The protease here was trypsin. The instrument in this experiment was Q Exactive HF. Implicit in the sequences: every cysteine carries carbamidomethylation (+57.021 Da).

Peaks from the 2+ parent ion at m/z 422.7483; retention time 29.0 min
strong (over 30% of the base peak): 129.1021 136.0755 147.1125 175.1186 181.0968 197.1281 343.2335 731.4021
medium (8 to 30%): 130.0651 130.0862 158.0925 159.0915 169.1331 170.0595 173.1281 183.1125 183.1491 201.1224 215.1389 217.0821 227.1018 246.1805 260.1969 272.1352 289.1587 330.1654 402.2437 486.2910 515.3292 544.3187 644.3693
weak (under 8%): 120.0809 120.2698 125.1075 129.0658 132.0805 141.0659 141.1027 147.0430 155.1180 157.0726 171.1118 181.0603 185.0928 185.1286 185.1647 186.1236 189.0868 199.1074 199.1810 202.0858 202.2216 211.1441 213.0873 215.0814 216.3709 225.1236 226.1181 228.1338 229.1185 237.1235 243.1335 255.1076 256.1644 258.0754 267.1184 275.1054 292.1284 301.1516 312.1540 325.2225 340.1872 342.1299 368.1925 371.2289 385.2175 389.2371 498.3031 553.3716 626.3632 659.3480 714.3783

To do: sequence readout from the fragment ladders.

The precursor appears at m/z 422.7483 with charge 2+; its neutral mass is 843.482 Da.

Take water plus a proton (19.018) as the start and read the y series from the C-terminus:
y1 175.1186: +156.1008 = R
y2 289.1587: +114.0401 = N
y3 402.2437: +113.0850 = L/I
y4 515.3292: +113.0855 = L/I
y5 644.3693: +129.0401 = E
y6 731.4021: +87.0328 = S
Remainder from the last y ion to MH+: 113.09 = L/I

b fragments, read from the N-terminus, starting with one proton (1.007):
b2 201.1224: +200.1151 = a gap that could be L/I + S, or T + V
b3 330.1654: +129.0430 = E

The matching sequence is LSELINR, which has a calculated mass of 843.481 Da. Caveat: nothing in these steps tells L from I.

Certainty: high
Fragment ions: y1 (175.1186); y2 (289.1587); y3 (402.2437); y4 (515.3292); y5 (644.3693); y6 (731.4021); b2 (201.1224); b3 (330.1654); y1-17 (158.0925); y2-17 (272.1352); y3-17 (385.2175); y4-17 (498.3031); y5-18 (626.3632); y6-17 (714.3783); b2-18 (183.1125); b3-18 (312.1540); a2 (173.1281)